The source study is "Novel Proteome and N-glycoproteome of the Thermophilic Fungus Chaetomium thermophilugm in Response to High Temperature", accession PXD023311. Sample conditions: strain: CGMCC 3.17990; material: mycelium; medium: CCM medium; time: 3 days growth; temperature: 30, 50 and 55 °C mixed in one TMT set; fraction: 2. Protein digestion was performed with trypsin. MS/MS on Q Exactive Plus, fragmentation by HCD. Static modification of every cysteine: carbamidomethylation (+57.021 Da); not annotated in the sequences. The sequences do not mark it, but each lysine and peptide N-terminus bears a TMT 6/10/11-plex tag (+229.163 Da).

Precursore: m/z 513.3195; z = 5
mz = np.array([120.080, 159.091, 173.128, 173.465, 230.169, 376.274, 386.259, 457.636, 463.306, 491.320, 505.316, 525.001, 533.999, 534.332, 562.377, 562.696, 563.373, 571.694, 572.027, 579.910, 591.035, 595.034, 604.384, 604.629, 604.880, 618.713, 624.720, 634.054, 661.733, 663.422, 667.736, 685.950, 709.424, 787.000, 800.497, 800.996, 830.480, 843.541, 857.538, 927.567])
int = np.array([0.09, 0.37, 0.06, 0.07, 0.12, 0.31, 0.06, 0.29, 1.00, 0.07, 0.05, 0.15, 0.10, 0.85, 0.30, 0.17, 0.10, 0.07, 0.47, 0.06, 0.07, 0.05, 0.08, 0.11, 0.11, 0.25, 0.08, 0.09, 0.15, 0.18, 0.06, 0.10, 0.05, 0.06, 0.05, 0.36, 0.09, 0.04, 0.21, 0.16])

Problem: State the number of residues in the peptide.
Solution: The peptide is 14 residues long.

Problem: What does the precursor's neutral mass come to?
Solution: Take the m/z, subtract 1.00728, multiply what remains by 5, and you get 2561.561 Da.

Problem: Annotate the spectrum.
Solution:
mz,ion
376.274,y1 +K
463.306,y2 +S
562.377,y3 +V
663.422,y4 +T
579.910,b4++
685.950,b6++ +PD
457.636,b6+++
491.320,b7+++ +T
800.996,b8++ +E
534.332,b8+++
857.538,b9++ +I
572.027,b9+++
634.054,b10+++ +W
667.736,b11+++ +T
159.091,imm. W
230.169,whole tag

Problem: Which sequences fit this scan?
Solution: KTLKPDTEIWTVSK
Estimated confidence: confident, 99%

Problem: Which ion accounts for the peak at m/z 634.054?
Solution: m/z 634.054 is labelled b10+++, which refers to the first 10 residues (KTLKPDTEIW), charge 3+.

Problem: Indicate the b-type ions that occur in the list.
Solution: b4, b6, b7, b8, b9, b10 and b11.

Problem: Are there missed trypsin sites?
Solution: Missed cleavage count: 1; located after K1.

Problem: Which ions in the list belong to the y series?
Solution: y1, y2, y3 and y4.